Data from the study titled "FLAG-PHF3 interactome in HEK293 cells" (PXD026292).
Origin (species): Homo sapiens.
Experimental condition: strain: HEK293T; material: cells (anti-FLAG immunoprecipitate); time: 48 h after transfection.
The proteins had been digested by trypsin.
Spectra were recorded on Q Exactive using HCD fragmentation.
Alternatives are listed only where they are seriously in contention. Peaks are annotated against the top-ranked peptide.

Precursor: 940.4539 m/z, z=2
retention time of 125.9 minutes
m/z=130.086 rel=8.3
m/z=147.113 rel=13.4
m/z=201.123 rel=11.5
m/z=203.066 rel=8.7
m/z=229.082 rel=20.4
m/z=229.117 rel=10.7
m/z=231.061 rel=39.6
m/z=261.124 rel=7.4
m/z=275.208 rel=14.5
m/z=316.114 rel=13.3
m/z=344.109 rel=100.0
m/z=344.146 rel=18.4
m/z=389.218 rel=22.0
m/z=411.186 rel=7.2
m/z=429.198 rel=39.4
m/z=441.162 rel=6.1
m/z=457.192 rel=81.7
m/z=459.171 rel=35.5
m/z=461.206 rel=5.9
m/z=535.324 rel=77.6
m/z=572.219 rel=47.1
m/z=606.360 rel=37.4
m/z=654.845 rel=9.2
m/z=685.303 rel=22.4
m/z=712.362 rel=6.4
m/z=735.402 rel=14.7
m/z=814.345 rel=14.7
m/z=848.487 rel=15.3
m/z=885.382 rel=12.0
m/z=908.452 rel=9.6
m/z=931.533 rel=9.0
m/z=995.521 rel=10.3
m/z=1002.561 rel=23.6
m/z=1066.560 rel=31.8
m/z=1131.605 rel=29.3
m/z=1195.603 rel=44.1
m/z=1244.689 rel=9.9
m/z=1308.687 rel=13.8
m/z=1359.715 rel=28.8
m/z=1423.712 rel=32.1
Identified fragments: 147.113 -> y1, 275.208 -> y2, 535.324 -> y4, 606.360 -> y5, 735.402 -> y6, 848.487 -> y7, 995.521 -> y8, 1066.560 -> y9, 1195.603 -> y10, 1308.687 -> y11, 654.845 -> y11^2, 1423.712 -> y12, 712.362 -> y12^2, 229.082 -> b2, 344.109 -> b3, 457.192 -> b4, 572.219 -> b5, 685.303 -> b6, 814.345 -> b7, 885.382 -> b8, 130.086 -> y1-17, 1002.561 -> y9-64, 1131.605 -> y10-64, 1244.689 -> y11-64, 1359.715 -> y12-64, 316.114 -> a3, 429.198 -> a4, 908.452 -> p-64^2, 201.123 -> internal-DI-28, 203.066 -> internal-DD-28, 229.117 -> internal-DI, 231.061 -> internal-DD, 261.124 -> internal-PY, 344.146 -> internal-DDI, 389.218 -> internal-PYK, 459.171 -> internal-DDID, 461.206 -> internal-IEAM[+15.9949]
Suggested sequence: [+42.0106]-ADDIDIEAM[+15.9949]LEAPYKK (prob. 99%)
Molecular formula: C82H130N18O30S; Mass error: +0.6 ppm; Intensity explained: 98%; Backbone bonds with an ion: 13 of 15; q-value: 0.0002; Source protein: RNA-binding protein 39 (RBM39, Q14498); Protein positions: 2-17; Taxon: Homo sapiens; Neutral mass: 1878.893 Da; Order taken from the database: A1-D2, P13-Y14